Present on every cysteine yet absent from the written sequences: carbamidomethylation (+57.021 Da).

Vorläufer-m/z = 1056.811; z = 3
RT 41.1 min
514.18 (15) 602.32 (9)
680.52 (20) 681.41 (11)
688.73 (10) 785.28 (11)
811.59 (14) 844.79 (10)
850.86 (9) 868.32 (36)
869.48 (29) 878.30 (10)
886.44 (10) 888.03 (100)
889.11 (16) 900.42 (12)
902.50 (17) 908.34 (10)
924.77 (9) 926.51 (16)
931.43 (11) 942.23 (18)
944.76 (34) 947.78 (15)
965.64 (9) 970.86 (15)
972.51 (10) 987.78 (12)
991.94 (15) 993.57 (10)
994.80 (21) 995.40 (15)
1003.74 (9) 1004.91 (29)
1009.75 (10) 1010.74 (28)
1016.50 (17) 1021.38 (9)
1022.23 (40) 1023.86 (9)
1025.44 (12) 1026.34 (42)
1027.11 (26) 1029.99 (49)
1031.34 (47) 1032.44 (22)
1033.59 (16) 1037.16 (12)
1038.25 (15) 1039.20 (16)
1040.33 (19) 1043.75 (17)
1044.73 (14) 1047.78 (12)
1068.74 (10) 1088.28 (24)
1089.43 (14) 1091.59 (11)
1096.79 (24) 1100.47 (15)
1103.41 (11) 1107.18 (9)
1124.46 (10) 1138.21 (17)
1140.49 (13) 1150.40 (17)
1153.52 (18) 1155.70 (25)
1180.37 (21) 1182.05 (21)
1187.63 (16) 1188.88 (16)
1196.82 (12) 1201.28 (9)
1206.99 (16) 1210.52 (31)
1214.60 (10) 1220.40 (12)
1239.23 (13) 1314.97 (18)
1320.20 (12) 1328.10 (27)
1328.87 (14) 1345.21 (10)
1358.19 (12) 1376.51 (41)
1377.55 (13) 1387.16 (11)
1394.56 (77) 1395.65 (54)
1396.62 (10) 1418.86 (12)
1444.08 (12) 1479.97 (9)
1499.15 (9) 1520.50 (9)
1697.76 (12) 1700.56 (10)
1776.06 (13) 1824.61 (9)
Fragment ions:
888.03 y15++
1394.56 b13
1395.65 b13 isotope
1031.34 y8
1376.51 b25++ or b13-H2O
868.32 y7
944.76 y16++
1328.10 y23++
1088.28 y9
1032.44 y8 isotope
994.80 y17++
1180.37 b11
1187.63 y10
514.18 b5
1089.43 y9 isotope
1140.49 y20++
1068.74 y18++
Sequence: VADVEPDYSGFTIPDEFVVGYGMDFDQR
Conf.: 0.90
Mods: none
Molecular formula: C143H202N32O48S
Bond coverage: 10 of 27
Protein: Hypoxanthine phosphoribosyltransferase (B2M23_07550, A0AAC9QTH7)
Location: 135-162
Order not shown by the fragments: V1-E5, P6-Y8, S9-G10, P14-V18, G22-R28

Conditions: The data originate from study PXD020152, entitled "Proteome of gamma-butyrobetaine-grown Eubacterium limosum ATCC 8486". organism=Eubacterium limosum. Peptides were produced with trypsin as the protease. Data acquired on Orbitrap Fusion. MS2 resolution: low (0.5 m/z tolerance).